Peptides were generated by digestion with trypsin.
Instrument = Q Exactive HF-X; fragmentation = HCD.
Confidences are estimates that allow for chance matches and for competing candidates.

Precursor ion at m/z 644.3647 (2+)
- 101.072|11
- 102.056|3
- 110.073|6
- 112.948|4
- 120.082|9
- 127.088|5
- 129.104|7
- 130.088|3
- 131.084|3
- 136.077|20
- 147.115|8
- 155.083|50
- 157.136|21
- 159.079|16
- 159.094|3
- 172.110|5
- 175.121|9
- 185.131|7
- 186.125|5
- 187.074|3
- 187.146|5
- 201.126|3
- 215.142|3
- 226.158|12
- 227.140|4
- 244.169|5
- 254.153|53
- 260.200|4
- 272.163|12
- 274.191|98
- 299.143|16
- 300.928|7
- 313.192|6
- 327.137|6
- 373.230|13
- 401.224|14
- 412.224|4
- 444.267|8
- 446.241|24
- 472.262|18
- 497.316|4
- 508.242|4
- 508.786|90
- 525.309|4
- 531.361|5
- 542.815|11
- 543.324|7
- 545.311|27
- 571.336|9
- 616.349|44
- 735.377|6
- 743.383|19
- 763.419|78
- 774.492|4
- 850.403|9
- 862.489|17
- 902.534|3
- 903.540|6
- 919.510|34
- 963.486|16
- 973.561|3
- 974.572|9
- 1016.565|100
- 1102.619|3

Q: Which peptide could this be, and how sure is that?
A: TGIPGVFAVGDVR (99%)

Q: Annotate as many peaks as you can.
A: imm F 120.082, internal PG-CO 127.088, a2 131.084, internal PG 155.083, b2 159.079, y1 175.121, a3 244.169, b3-H2O 254.153, b3 272.163, y2 274.191, internal PGVF 401.224, y4 446.241, internal PGVFA 472.262, a6 497.316, y10++ 508.786, b6 525.309, y5 545.311, y6 616.349, y7 763.419, y8 862.489, y9 919.510, y10 1016.565
Likely co-fragmented peptide: YYLDNLMMAR (2+), giving b2 327.137, y4 508.242, y6 735.377, y7 850.403, y8 963.486